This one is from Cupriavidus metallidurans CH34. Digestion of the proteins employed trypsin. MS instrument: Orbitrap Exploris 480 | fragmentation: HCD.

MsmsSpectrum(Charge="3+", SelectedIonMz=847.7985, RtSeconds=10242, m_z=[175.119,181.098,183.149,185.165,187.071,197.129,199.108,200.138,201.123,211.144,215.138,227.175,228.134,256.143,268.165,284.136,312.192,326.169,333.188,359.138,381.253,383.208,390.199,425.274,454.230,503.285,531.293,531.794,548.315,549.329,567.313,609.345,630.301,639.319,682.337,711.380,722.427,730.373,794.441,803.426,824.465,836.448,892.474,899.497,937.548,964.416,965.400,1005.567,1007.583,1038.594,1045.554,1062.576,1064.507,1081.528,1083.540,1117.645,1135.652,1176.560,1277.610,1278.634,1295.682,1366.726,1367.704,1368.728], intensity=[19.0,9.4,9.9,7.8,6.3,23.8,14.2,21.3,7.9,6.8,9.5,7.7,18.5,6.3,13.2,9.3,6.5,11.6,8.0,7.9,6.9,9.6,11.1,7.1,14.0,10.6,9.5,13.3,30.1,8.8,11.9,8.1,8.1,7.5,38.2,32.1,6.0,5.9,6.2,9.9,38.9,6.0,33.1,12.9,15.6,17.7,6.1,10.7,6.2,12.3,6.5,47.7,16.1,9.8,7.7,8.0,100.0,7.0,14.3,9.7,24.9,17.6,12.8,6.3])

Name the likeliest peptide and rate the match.
PVEQLDPLLGIAC(+57.02)PTILYPYLR
Certainty: 99%
Other contenders: nothing close

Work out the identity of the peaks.
1135.65  y9
1062.58  b10
824.47  y6
682.34  b6
892.47  b8
711.38  y5
548.32  y4
1295.68  y10
197.13  b2
175.12  y1
1366.73  y11
937.55  y7
199.11  internal PT
454.23  b4
1038.59  y8
567.31  b5
326.17  b3
1005.57  b9
183.15  internal PL-CO
1278.63  y10-NH3
531.29  y4-NH3
215.14  internal TI
181.10  internal PT-H2O
1117.65  y9-H2O
359.14  internal C(+57.02)PT
227.18  internal LL
425.27  internal PTIL
211.14  internal PL
1045.55  b10-NH3
312.19  internal PTI

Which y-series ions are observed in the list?
y1, y4, y5, y6, y7, y8, y9, y10 and y11.